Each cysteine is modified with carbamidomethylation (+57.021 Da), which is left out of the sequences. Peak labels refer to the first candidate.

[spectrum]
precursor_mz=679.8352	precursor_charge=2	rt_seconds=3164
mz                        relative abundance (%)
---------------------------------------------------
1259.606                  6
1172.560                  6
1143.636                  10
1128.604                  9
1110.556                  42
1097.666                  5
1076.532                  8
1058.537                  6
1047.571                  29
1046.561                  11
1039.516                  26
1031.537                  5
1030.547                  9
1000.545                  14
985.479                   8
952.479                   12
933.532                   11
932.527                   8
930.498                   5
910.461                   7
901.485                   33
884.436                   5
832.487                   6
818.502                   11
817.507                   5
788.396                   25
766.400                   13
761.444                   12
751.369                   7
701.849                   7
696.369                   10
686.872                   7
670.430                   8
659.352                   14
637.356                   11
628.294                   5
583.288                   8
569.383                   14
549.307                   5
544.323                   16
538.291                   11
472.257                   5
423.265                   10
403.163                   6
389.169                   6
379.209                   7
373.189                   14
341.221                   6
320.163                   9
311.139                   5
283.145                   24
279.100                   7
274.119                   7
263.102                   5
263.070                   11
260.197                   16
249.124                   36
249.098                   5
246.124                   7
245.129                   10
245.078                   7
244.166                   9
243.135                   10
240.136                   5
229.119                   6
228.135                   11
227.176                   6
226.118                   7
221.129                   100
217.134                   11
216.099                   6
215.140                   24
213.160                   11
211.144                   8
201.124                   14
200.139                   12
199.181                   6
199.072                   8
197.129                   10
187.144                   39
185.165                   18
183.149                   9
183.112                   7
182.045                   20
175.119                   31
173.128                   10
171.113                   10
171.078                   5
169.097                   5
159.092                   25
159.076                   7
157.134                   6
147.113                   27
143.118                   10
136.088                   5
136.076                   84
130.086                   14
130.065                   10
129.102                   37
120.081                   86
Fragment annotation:
* 147.113 = y1+ +K
* 260.197 = y2+ +L
* 423.265 = y3+ +Y
* 538.291 = y4+ +D
* 637.356 = y5+ +V
* 766.400 = y6+ +E
* 952.479 = y7+ +W
* 1039.516 = y8+ +S
* 1110.556 = y9+ +A
* 249.124 = b2+ +TF
* 320.163 = b3+ +A
* 129.102 = y1-H2O+
* 130.086 = y1-NH3+
* 221.129 = a2+
* 403.163 = int. SWE
* 120.081 = Imm-F
* 136.076 = Imm-Y
* 159.092 = Imm-W
Best match: TFASWEVDYLK
Conf.: high, 99%
Alternatives: none
PTMs: none; Chemical formula: C65H91N13O19; Precursor error: +0.3 ppm; Intensity explained: 40%; Bonds covered: 9 of 10; Neutral mass: 1357.656 Da; Termini: one end was not made by the enzyme; Order not shown by the fragments: T1-F2

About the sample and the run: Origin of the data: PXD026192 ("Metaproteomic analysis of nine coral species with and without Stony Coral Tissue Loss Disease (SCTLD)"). Experimental condition: organism: Meandrina meandrites; material: coral nubbin (tissue with skeleton). Digestion: trypsin. Data acquired on Orbitrap Fusion Lumos.